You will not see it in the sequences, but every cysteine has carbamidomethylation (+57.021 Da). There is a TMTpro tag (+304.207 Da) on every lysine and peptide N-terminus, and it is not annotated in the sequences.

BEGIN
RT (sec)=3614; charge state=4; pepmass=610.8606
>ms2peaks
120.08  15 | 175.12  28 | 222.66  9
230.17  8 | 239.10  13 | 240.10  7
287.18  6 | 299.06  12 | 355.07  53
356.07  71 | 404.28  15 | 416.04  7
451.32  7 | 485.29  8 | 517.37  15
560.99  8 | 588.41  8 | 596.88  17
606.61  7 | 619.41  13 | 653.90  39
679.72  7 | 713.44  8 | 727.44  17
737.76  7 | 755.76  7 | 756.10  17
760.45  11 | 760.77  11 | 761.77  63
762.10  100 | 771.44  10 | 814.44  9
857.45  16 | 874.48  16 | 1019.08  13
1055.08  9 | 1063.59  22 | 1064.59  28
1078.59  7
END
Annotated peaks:
175.12 → y1 +R
222.66 → y3^2+ +LR
287.18 → y4^2+ +E
874.48 → y7 +TAE
560.99 → y11^3+
1019.08 → y15^2+
679.72 → y15^3+
404.28 → b1 +V
517.37 → b2 +L
588.41 → b3 +A
760.45 → b5 +GD
596.88 → b6^2+ +K
653.90 → b7^2+ +N
727.44 → b8^2+ +F
857.45 → y7-NH3
606.61 → prec-NH3^4+
120.08 → imm(F)
Peptide matches:
  VLAGDKNFITAEELRR (0.99)
Theoretical neutral mass: 2439.4095 Da
Error: +1.6 ppm
Share of listed intensity explained: 33%
Protein match: Alpha-actinin-4 (Actn4, P57780)
Protein positions: 855-870
Measured neutral mass: 2439.413 Da
Order taken from the database: G4-D5, T10-E12, L14-R15

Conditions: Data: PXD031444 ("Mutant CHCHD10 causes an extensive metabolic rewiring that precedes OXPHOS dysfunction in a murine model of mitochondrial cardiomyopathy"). The sample derives from Mus musculus. Conditions of this sample: material: heart. The proteins were cleaved with trypsin. Acquisition details: instrument Orbitrap Fusion Lumos, fragmentation HCD.